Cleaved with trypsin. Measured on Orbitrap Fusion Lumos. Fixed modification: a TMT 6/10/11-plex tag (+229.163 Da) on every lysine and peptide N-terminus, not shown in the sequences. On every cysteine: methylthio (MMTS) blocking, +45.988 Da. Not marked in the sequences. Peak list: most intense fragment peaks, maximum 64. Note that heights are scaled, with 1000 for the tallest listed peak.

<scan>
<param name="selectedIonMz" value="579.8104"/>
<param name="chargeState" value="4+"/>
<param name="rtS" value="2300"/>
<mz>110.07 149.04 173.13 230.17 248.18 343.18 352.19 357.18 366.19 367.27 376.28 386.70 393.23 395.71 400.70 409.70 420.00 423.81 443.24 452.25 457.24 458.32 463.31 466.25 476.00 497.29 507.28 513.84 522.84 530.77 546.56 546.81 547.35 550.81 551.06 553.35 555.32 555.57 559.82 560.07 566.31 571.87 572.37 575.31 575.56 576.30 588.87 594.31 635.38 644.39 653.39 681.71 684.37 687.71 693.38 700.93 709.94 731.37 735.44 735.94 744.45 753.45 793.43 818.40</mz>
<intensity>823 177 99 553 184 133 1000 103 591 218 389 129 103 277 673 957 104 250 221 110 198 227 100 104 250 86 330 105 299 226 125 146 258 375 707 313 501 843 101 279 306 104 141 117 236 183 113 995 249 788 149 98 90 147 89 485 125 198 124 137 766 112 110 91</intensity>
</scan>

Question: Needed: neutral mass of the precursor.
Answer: Computed: 2315.212 Da. Method: (m/z − 1.00728) × 4.

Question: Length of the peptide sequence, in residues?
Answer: It has 13 residues.

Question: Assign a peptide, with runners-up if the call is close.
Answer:
- YNSHSLENES[+79.9663]IKK	0.99

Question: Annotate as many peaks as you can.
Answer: 376.28: y1 +K; 367.27: y2++ +K; 423.81: y3++ +I; 693.38: y7++; 793.43: y9++ +SL; 393.23: b1 +Y; 507.28: b2 +N; 594.31: b3 +S; 731.37: b4 +H; 366.19: b4++; 818.40: b5 +S; 409.70: b5++; 466.25: b6++ +L; 530.77: b7++ +E; 458.32: y4-H3PO4++; 522.84: y5-H3PO4++; 644.39: y7-H3PO4++; 684.37: y7-H2O++; 700.93: y8-H3PO4++; 744.45: y9-H3PO4++; 576.30: b3-H2O; 357.18: b4-H2O++; 400.70: b5-H2O++; 457.24: b6-H2O++; 566.31: a3; 555.32: prec-H3PO4++++; 575.31: prec-H2O++++; 575.56: prec-NH3++++; 110.07: imm(H); 230.17: cleaved tag; 555.57: prec-H3PO4++++ 13C

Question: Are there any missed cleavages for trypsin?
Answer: The enzyme failed to cut after K12, giving a count of 1.

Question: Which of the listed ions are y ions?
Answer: y1, y2, y3, y7 and y9.

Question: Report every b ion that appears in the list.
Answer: b1, b2, b3, b4, b5, b6 and b7.

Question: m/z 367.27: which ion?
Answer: The peak at m/z 367.27 is y2++: the last 2 residues (KK), charge 2+.